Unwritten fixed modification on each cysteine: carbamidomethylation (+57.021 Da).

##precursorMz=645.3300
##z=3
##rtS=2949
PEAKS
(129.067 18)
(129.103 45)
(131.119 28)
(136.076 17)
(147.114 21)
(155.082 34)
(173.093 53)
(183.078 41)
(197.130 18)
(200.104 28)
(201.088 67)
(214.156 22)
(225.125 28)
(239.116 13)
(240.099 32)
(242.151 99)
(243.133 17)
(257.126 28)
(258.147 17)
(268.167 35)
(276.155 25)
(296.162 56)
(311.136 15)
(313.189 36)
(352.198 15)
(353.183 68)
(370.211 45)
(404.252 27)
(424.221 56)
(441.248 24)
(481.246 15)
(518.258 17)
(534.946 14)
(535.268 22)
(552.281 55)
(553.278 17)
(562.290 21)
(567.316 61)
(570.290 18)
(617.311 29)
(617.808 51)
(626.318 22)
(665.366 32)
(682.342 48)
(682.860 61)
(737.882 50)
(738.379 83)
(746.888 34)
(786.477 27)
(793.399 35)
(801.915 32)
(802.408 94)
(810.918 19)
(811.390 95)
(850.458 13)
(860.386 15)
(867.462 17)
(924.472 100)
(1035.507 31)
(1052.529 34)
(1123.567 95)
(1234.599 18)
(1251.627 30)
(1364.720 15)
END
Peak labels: y(1) = 147.114; y(2) = 276.155; y(3) = 404.252; y(4) = 567.316; y(5) = 682.342; y(6) = 811.390; y(7) = 924.472; y(8) = 1052.529; y(9) = 1123.567; y(9)²⁺ = 562.290; y(10) = 1251.627; y(10)²⁺ = 626.318; y(11) = 1364.720; y(11)²⁺ = 682.860; y(12)²⁺ = 746.888; y(13)²⁺ = 810.918; y(14)²⁺ = 867.462; b(2) = 201.088; b(5) = 570.290; y(1)-H2O = 129.103; y(2)-H2O = 258.147; y(8)-NH3 = 1035.507; y(8)-NH3²⁺ = 518.258; y(9)-H2O²⁺ = 553.278; y(10)-NH3 = 1234.599; y(10)-H2O²⁺ = 617.311; y(10)-NH3²⁺ = 617.808; y(12)-H2O²⁺ = 737.882; y(12)-NH3²⁺ = 738.379; y(13)-H2O²⁺ = 801.915; y(13)-NH3²⁺ = 802.408; b(2)-H2O = 183.078; b(3)-H2O = 296.162; b(4)-H2O = 424.221; b(5)-H2O = 552.281; b(6)-H2O = 665.366; a(2) = 173.093; int QA = 200.104; int LQ-CO = 214.156; int LE-H2O = 225.125; int LQ = 242.151; int LE = 243.133; int QQ = 257.126; int ALQ = 313.189; int LQQ = 370.211; int ALQQ = 441.248; Imm-Y = 136.076
Possible sequences:
  Q(+0.98)ALQQLQAQLEDYKEK | about even, 50%
  QALQQLQAQLEDYKEK selected as M+1 | less likely, 35%
Protein: Cingulin (CGN, Q9P2M7)

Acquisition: Sample species: Homo sapiens. Protein cleavage by trypsin. Fragmentation was done with HCD.